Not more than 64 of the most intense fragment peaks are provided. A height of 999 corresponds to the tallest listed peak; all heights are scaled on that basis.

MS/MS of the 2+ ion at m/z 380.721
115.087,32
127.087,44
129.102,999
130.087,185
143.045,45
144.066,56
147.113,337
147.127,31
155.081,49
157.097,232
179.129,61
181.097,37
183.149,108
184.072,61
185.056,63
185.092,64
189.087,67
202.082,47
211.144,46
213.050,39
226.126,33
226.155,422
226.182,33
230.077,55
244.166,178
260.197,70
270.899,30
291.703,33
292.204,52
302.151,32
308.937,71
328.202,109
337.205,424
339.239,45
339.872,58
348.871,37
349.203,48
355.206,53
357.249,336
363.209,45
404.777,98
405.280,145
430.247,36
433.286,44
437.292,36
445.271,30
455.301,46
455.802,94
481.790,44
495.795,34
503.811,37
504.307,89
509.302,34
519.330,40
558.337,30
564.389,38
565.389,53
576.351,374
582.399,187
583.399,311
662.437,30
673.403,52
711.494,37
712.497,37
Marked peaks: y1 at 147.113; y2 at 244.166; y4 at 519.330; y5 at 576.351; y6 at 673.403; y6++ at 337.205; b2 at 185.092; y1-H2O at 129.102; y1-NH3 at 130.087; y2-H2O at 226.155; a2 at 157.097; int(PGF) at 302.151; int(PGFK) at 430.247
Peptide call: SPGFKPK (strong)
Calculated monoisotopic mass: 759.4279 Da; Intensity explained: 50%; Bond coverage: 5 of 6; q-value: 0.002; Source protein: Large ribosomal subunit protein uL5m (MRPL7, P36519); Position in protein: 56-62; Organism: Saccharomyces cerevisiae; Precursor neutral mass: 759.427 Da; Order taken from the database: F4-K5

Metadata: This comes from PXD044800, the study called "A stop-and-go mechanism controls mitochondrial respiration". organism=Saccharomyces cerevisiae. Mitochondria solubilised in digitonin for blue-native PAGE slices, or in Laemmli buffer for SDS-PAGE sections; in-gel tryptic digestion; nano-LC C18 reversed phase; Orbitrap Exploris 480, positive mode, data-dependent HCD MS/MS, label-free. Digestion protease: trypsin. Analysis was carried out on Orbitrap Exploris 480.